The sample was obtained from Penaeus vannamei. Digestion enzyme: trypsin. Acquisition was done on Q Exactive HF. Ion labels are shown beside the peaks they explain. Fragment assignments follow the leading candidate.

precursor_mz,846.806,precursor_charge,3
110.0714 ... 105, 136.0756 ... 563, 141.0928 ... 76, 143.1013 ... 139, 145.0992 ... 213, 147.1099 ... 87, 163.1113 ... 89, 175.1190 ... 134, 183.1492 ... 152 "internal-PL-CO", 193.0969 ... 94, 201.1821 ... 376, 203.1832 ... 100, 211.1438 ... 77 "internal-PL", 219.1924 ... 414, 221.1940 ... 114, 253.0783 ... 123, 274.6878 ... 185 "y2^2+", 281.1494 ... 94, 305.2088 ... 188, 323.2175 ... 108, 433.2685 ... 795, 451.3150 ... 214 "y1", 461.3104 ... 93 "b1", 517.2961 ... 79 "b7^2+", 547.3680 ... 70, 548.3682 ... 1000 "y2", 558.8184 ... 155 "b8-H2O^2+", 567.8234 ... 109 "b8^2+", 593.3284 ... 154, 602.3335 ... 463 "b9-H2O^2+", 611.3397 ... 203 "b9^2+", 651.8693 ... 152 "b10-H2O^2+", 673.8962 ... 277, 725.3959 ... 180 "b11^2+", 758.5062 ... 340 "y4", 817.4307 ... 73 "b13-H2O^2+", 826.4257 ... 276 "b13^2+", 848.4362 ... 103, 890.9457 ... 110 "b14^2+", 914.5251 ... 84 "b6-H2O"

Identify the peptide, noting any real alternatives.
{"(itraq8)-RPSSISTTSVESDEPLPK(itraq8)": "99%"}

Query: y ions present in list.
y1, y2 and y4.

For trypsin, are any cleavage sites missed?
No missed cleavages.